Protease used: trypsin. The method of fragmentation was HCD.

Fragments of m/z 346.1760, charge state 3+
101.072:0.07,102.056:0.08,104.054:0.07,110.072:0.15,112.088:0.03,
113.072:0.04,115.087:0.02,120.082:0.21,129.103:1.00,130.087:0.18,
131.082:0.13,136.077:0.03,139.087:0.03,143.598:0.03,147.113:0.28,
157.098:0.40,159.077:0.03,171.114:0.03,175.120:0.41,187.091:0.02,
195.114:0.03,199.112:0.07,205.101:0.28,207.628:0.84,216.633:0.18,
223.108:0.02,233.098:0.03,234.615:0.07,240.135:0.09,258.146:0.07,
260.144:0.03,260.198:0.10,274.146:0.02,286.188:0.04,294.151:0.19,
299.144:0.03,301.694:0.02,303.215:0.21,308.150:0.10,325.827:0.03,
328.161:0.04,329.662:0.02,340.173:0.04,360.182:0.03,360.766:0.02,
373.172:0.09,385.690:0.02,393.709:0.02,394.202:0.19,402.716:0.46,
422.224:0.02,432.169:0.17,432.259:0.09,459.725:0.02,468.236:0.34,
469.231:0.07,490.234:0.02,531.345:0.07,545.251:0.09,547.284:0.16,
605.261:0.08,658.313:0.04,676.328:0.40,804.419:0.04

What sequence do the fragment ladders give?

The precursor, m/z 346.1760 with charge state 3+, has neutral mass 1035.506 Da.

y ions, from the C-terminus, starting at water plus a proton (19.018):
y1 175.120: +156.102 = R
y2 303.215: +128.095 = K
y3 432.259: +129.044 = E
y4 547.284: +115.025 = D
y5 676.328: +129.044 = E
y6 804.419: +128.091 = K
Delta mass, final y ion to intact peptide (MH+): 232.09 = a mass that would fit M + T

From a start of one proton (1.007), the b ions read from the N-terminal end:
b2 233.098: +232.091 = a mass that would fit M + T
b4 490.234: +257.136 = a mass that would fit A + W, or E + K, or R + T
b5 605.261: +115.027 = D
The gap from the last b ion to the whole peptide (MH+, less water) is 413.24, which corresponds to unidentified residues

From these steps alone: [gap 232.091]KEDEKR.

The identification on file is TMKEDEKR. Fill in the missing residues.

Gap 232.091 -> TM (232.088)
Whole peptide: calculated 1035.502 Da, measured 1035.506.

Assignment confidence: 99%
Peak assignments:
* 207.628 = y3-H2O++
* 402.716 = y6++
* 175.120 = y1
* 676.328 = y5
* 468.236 = y7++
* 205.101 = a2
* 303.215 = y2
* 394.202 = y6-NH3++
* 216.633 = y3++
* 547.284 = y4
* 432.259 = y3
* 240.135 = internal-KE-H2O
* 373.172 = internal-KED
* 605.261 = b5
* 102.056 = Imm-E
* 258.146 = internal-KE
* 104.054 = Imm-M
* 340.173 = precursor-H2O+++
* 658.313 = y5-H2O
* 804.419 = y6
* 286.188 = y2-NH3
* 143.598 = y2-NH3++
* 112.088 = Imm-R-NH3
* 233.098 = b2
* 260.144 = internal-MK
* 393.709 = y6-H2O++
* 490.234 = b4
* 329.662 = y5-H2O++
* 274.146 = y4++
* 459.725 = y7-NH3++